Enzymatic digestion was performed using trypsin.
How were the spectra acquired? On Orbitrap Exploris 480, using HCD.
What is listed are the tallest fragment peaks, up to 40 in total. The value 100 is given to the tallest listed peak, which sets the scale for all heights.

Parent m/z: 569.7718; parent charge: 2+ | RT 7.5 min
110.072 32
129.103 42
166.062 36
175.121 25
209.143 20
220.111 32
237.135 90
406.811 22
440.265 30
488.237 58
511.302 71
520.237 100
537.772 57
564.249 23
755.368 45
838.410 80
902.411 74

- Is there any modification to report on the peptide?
  Yes, as follows: oxidation on M3.

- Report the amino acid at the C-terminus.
  Arginine, written R.

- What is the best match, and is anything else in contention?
  VHM[Oxidation]EDAPPAR (almost certain, 99%)

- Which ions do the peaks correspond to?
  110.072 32 imm H
129.103 42 none
166.062 36 none
175.121 25 y1+
209.143 20 a2+
220.111 32 none
237.135 90 b2+
406.811 22 none
440.265 30 y4+
488.237 58 y9-CH4SO++
511.302 71 y5+
520.237 100 y9++
537.772 57 prec-CH4SO++
564.249 23 b5-CH4SO+
755.368 45 y7+
838.410 80 y8-CH4SO+
902.411 74 y8+

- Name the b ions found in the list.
  b2.